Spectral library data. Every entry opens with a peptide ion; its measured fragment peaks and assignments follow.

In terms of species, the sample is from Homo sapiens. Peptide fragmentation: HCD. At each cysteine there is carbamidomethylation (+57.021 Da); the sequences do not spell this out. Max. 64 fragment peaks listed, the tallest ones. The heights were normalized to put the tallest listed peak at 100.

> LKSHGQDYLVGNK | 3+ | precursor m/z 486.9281
```
	101.071 10 <imm(Q)>
	101.108 4 <imm(K)>
	110.072 66 <imm(H)>
	120.081 9
	128.071 8
	129.102 100 <y1-H2O>
	130.086 21 <y1-NH3>
	136.076 24 <imm(Y)>
	138.067 5
	147.113 31 <y1>
	164.119 7
	175.119 16
	200.139 6
	209.093 5
	209.140 58
	214.121 4
	222.465 4
	225.099 15
	226.119 9
	228.133 8
	237.135 35
	243.108 7
	244.131 6 <y2-NH3>
	246.182 5
	257.161 6
	261.156 12 <y2>
	283.140 9
	285.192 10
	300.148 7
	301.151 7 <y3-NH3>
	308.665 5
	318.177 30 <y3>
	320.186 20
	338.183 6
	351.956 9
	356.230 13
	374.240 8
	383.696 7 <b7^2+>
	417.245 28 <y4>
	442.717 7
	444.294 12
	451.229 10
	465.231 5 <b8^2+>
	469.310 5
	470.273 12
	477.765 4
	485.252 7
	491.225 7
	525.204 7
	530.330 12 <y5>
	565.787 6 <y10^2+>
	599.292 10
	600.302 4 <y11-H2O^2+>
	616.329 4
	633.333 7
	673.351 4 <y12^2+>
	693.398 5 <y6>
	727.351 15
	736.399 34
	766.389 8 <b7>
	808.427 5 <y7>
	835.467 12
	929.452 10 <b8>
	993.501 7 <y9>
```
Posterior probability: 99%